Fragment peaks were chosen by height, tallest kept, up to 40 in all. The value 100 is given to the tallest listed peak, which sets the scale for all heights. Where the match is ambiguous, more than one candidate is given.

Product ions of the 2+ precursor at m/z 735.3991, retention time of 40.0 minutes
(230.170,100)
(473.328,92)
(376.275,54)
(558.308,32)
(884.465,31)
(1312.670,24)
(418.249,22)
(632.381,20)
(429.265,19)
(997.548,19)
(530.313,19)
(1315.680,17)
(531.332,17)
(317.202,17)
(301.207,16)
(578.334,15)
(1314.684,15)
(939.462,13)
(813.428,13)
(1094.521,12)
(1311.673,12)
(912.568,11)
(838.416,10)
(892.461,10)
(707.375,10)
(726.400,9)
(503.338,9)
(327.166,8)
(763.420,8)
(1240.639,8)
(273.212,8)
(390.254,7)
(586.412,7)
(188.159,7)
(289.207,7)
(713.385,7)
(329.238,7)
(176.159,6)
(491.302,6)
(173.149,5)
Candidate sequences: {"[TMT6plex]-STLTMESDK[TMT6plex]": "99%"}
Modified residues: a TMT 6/10/11-plex tag on the N-terminus and a TMT 6/10/11-plex tag on K9 | Calculated monoisotopic mass: 1468.7849 Da | Precursor mass error: -0.8 ppm | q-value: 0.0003
Interpreted peaks: 230.170: intact tag; 376.275: y1; 418.249: b2; 632.381: b4; 531.332: b3; 317.202: b1; 578.334: y3; 939.462: y6; 1094.521: b8; 838.416: y5; 892.461: b6; 707.375: y4; 726.400: precursor-H2O^2; 503.338: a3; 763.420: b5; 390.254: a2; 289.207: a1; 491.302: y2

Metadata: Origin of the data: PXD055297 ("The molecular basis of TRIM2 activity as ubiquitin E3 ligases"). The study covers Homo sapiens and Mus musculus. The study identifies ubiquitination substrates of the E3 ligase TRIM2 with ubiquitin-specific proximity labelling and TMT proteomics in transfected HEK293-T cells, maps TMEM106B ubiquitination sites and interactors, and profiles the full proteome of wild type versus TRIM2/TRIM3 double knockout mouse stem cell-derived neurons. Sample details: method: TMT isobaric labelling, high pH reversed-phase fractionation, nanoLC-MS/MS DDA; fraction: fraction 10. Protease: trypsin. Fragmentation technique: HCD.